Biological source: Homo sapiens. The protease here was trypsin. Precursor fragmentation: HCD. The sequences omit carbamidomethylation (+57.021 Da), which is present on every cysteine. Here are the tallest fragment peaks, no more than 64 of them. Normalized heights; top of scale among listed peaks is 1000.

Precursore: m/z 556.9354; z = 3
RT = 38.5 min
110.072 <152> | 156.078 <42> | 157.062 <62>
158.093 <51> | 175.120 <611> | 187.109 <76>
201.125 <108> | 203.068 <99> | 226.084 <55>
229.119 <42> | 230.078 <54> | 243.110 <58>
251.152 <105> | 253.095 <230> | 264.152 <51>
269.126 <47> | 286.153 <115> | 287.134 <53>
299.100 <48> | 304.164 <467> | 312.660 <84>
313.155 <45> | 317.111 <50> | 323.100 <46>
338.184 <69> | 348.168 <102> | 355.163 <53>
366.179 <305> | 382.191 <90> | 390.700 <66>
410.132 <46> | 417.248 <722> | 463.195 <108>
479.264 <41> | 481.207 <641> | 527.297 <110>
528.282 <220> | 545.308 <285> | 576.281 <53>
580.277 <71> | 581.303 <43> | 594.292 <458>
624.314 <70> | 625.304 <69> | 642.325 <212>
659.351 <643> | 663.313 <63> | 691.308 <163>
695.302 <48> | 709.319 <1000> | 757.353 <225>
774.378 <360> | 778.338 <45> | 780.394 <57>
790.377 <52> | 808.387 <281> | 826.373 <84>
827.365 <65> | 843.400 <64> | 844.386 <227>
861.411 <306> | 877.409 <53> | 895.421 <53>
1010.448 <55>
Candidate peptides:
- N[+0.9840]LHDLDVSDNQLER (high, 99%)
Elemental formula: C68H109N21O28
Mass error: +5.6 ppm
Protein's organism: Homo sapiens
Precursor neutral mass: 1667.784 Da
Order not shown by the fragments: N1-L2
Fragment annotation: 175.120 (y1+), 304.164 (y2+), 417.248 (y3+), 545.308 (y4+), 659.351 (y5+), 774.378 (y6+), 861.411 (y7+), 229.119 (b2+), 366.179 (b3+), 481.207 (b4+), 594.292 (b5+), 709.319 (b6+), 355.163 (b6++), 808.387 (b7+), 895.421 (b8+), 1010.448 (b9+), 158.093 (y1-NH3+), 286.153 (y2-H2O+), 287.134 (y2-NH3+), 527.297 (y4-H2O+), 528.282 (y4-NH3+), 264.152 (y4-H2O++), 642.325 (y5-NH3+), 757.353 (y6-NH3+), 843.400 (y7-H2O+), 844.386 (y7-NH3+), 348.168 (b3-H2O+), 463.195 (b4-H2O+), 576.281 (b5-H2O+), 691.308 (b6-H2O+), 790.377 (b7-H2O+), 877.409 (b8-H2O+), 201.125 (a2+), 338.184 (a3+), 780.394 (a7+), 187.109 (internal VS), 203.068 (internal SD), 230.078 (internal DN), 243.110 (internal NQ), 251.152 (internal LH), 253.095 (internal HD), 299.100 (internal SDN-H2O), 317.111 (internal SDN), 479.264 (internal LHDL), 110.072 (imm. H)